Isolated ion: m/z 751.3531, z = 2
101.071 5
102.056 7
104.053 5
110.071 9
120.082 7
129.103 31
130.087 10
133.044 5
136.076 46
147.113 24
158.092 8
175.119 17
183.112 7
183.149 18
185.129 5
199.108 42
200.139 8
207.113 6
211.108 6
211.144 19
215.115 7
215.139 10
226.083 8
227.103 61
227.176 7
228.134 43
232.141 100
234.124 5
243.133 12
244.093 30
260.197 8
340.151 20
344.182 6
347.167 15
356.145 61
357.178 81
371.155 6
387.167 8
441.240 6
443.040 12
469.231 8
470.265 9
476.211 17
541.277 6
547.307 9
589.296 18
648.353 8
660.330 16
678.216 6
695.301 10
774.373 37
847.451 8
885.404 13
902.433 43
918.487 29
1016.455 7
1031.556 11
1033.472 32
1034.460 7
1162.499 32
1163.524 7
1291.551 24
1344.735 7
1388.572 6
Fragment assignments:
y(1) 175.119
y(2) 232.141
y(3) 347.167
y(4) 476.211
y(5) 589.296
y(6) 660.330
y(7) 774.373
y(8) 902.433
y(9) 1033.472
y(10) 1162.499
y(11) 1291.551
b(2) 211.144
b(4) 469.231
y(1)-17 158.092
y(2)-17 215.115
y(8)-17 885.404
y(9)-17 1016.455
a(2) 183.149
internal PEE 356.145
immonium Q 101.071
immonium E 102.056
immonium M 104.053
Possible identities:
1. LPEEMQNAIEDGR (0.99)
Modifications: none
Error: +2.5 ppm
Backbone bonds with an ion: 11 of 12
Protein match: ParB/RepB/Spo0J family partition protein (parB, A0A0B7GWC7)
Location: 176-188
Probable co-eluting peptide: INELIAAQTGTEIK/2 at m/z 750.92, with y(1) 147.113, b(2) 228.134, y(2) 260.197, b(3) 357.178, y(5) 547.307, y(6) 648.353, y(8) 847.451, y(9) 918.487

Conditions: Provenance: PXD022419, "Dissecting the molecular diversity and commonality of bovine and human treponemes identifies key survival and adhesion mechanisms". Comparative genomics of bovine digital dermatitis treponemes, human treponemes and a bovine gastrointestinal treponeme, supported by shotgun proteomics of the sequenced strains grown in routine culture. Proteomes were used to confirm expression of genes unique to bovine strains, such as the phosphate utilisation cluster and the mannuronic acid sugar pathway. Sample conditions: material: cell pellet. The protein sample was treated with trypsin for digestion. MS instrument: Q Exactive.